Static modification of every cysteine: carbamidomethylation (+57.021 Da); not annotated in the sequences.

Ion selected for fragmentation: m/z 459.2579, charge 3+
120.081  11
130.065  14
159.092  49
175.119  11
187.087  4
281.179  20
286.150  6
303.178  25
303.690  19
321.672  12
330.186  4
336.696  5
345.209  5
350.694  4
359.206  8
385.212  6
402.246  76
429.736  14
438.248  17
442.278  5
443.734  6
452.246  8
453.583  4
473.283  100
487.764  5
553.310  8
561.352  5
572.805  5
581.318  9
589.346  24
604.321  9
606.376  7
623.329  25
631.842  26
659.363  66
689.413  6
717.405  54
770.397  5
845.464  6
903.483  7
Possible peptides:
#1 LTRAFQWAVQR | secure
Modifications: none
Formula: C63H98N20O15
Theoretical neutral mass: 1374.7521 Da
Precursor error: -0.1 ppm
Bond coverage: 9 of 10
Observed mass: 1374.752 Da
Identified fragments: 120.081 immonium F | 159.092 immonium W | 175.119 y1 | 286.150 y2-NH3 | 303.178 y2 | 321.672 y5-NH3^2 | 330.186 y5^2 | 350.694 b6-NH3^2 | 359.206 b6^2 | 402.246 y3 | 442.278 b4 | 443.734 b7-NH3^2 | 452.246 b7^2 | 453.583 p-NH3^3 | 473.283 y4 | 487.764 b8^2 | 561.352 a5 | 572.805 y9-NH3^2 | 581.318 y9^2 | 589.346 b5 | 623.329 y10-NH3^2 | 631.842 y10^2 | 659.363 y5 | 689.413 a6 | 717.405 b6 | 770.397 y6-NH3 | 903.483 b7

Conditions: Conditions of this sample: run type: standard. Note that fragmentation was by HCD. Source: synthetic peptides.